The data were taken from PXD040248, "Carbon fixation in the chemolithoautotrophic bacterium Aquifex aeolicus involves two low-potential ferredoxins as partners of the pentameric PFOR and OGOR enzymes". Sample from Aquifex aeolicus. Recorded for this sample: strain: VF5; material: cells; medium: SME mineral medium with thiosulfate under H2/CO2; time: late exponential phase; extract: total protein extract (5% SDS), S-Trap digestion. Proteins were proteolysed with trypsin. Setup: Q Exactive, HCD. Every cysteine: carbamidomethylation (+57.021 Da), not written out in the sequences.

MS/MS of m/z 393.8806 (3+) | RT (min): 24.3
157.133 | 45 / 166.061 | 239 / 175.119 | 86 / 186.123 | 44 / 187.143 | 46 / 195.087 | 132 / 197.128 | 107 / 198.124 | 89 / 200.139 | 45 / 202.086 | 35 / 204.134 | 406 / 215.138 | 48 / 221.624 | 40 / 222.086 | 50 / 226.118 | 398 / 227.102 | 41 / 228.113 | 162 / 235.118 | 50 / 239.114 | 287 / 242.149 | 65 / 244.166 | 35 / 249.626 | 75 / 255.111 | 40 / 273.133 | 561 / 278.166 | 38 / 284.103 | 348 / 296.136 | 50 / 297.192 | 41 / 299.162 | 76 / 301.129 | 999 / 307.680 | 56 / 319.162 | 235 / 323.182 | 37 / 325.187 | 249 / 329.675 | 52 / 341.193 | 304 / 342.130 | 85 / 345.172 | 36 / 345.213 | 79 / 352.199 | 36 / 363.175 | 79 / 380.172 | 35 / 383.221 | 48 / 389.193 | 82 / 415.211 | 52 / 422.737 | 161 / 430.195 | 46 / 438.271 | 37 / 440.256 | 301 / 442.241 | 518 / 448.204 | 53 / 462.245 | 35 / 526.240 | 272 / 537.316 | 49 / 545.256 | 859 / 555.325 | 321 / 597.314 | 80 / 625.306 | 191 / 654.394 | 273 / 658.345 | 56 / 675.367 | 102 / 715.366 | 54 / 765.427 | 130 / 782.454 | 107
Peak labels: 186.123 -> y2-H2O; 187.143 -> int(IT-CO); 195.087 -> int(HG); 197.128 -> int(IT-H2O); 198.124 -> int(PQ-CO); 204.134 -> y2; 215.138 -> int(IT); 221.624 -> y4++; 226.118 -> int(PQ); 235.118 -> int(HP); 239.114 -> int(TH); 255.111 -> b4-NH3++; 273.133 -> a2; 278.166 -> y5++; 296.136 -> int(THG); 301.129 -> b2; 323.182 -> y3-H2O; 325.187 -> int(PQV); 341.193 -> y3; 352.199 -> int(ITH); 363.175 -> int(HPQ); 380.172 -> b3-H2O; 438.271 -> int(PQVI); 440.256 -> y8++; 442.241 -> y4; 462.245 -> int(HPQV); 526.240 -> b4; 537.316 -> y5-H2O; 555.325 -> y5; 597.314 -> a5; 625.306 -> b5; 654.394 -> y6; 765.427 -> y7-NH3; 782.454 -> y7
Plausible peptides:
1) YHPQVITHGK - confident
PTMs: none
Calculated mass: 1178.6196 Da
Precursor mass error: +0.3 ppm
Cleavages seen: 7 of 9
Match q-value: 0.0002
From protein: Ferredoxin oxidoreductase gamma subunit (forG2, O67231)
Location: 75-84
Observed mass: 1178.620 Da
Peptide ends: one end was not made by the enzyme
Residues whose order the peaks leave open: Y1-H2, G9-K10